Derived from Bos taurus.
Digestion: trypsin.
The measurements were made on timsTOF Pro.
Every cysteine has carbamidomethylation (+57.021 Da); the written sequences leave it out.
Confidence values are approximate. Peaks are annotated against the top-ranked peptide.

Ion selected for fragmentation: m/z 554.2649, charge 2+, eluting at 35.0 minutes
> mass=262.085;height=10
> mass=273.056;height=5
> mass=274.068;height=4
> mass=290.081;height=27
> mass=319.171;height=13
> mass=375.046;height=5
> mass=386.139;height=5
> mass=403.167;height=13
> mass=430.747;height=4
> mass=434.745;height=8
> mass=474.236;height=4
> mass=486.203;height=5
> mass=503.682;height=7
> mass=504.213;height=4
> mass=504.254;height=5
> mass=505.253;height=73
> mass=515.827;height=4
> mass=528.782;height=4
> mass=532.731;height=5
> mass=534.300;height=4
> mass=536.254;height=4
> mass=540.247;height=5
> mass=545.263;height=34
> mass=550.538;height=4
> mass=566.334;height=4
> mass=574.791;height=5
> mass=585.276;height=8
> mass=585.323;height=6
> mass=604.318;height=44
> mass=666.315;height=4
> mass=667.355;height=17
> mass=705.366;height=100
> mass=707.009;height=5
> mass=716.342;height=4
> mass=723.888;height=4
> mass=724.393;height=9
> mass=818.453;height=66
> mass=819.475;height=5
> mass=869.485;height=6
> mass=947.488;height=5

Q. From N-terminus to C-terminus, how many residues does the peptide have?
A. The peptide has 9 residues.

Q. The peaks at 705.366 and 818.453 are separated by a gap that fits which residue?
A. Observed 113.087, residue mass 113.084, matched to leucine or isoleucine (L/I).

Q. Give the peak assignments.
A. y(3) +SGR (319.17), y(4) +W (505.25), y(5) +V (604.32), y(6) +T (705.37), y(7) +L (818.45), y(8) +E (947.49), b(2) +CE (290.08), b(3) +L (403.17), b(4) +T (504.21), b(4)-H2O (486.20), b(5)-H2O (585.28), a(2) (262.09), precursor-H2O 2+ (545.26), internal-TVWS (474.24)

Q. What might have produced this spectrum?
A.
1. CELTVWSGR - 0.99

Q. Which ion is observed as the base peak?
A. m/z: 705.366 | Ion: y(6) | Description: the last 6 residues (TVWSGR), charge 1+

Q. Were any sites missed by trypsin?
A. Zero.